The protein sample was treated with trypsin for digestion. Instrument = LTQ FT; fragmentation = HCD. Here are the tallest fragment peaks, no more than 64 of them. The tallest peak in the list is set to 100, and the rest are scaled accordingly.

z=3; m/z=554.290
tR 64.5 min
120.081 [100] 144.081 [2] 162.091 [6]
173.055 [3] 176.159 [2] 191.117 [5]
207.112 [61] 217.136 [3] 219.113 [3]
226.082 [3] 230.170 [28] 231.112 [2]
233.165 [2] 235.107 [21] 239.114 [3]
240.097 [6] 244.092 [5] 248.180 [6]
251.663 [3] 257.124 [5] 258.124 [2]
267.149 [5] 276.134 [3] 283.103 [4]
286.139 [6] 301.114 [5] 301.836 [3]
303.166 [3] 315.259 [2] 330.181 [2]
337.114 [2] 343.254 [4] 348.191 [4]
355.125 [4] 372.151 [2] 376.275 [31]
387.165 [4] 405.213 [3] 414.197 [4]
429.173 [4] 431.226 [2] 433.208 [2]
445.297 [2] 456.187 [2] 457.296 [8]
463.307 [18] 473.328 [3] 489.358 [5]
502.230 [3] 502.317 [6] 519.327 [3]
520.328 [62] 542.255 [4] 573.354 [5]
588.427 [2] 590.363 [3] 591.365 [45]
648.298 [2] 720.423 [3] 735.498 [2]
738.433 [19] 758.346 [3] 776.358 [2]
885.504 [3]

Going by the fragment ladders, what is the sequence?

The precursor's neutral mass is 1659.848 Da, given m/z 554.290 and charge 3+.

y series (read from the C-terminus; start 19.018, water plus a proton):
y1 376.275: +357.257 = K(+229.16)
y2 463.307: +87.032 = S
y3 520.328: +57.021 = G
y4 591.365: +71.037 = A
y5 738.433: +147.068 = F
y6 885.504: +147.071 = F
The last y ion falls 775.35 short of MH+, which corresponds to unidentified residues

b series | from N-terminus | start H+ (1.007):
b2 235.107: +234.100 = a mass that would fit A + Y, or F + S, or H + P
b3 348.191: +113.084 = L/I
b4 405.213: +57.022 = G
b6 648.298: +243.085 = a mass that would fit D + Q, or E + N, or G + W
b7 776.358: +128.060 = Q

Partial sequence: [234.100]LG[243.085]QFFAGSK(tmt). L stands for leucine or isoleucine, which have the same mass.

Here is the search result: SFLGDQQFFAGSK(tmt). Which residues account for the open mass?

Gap 234.100 -> SF (234.100)
Gap 243.085 -> DQ (243.086)
Peptide mass: 1659.846 Da (calculated).

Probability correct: 99%
Explained peaks: y(1) +K(tmt) at 376.28, y(2) +S at 463.31, y(3) +G at 520.33, y(4) +A at 591.37, y(5) +F at 738.43, y(6) +F at 885.50, b(2) +SF at 235.11, b(3) +L at 348.19, b(4) +G at 405.21, b(6) +DQ at 648.30, b(7) +Q at 776.36, y(2)-H2O at 445.30, y(3)-H2O at 502.32, y(3)-H2O²⁺ at 251.66, y(4)-H2O at 573.35, y(5)-H2O at 720.42, b(3)-H2O at 330.18, b(5)-H2O at 502.23, b(7)-H2O at 758.35, a(2) at 207.11, int. GD at 173.06, int. FA-CO at 191.12, int. FA at 219.11, int. DQ at 244.09, int. QQ at 257.12, int. QF at 276.13, int. LGD at 286.14, int. GDQ at 301.11, int. DQQ at 372.15, int. LGDQ at 414.20, int. GDQQ at 429.17, int. FLGD at 433.21, Imm-F at 120.08, intact tag at 230.17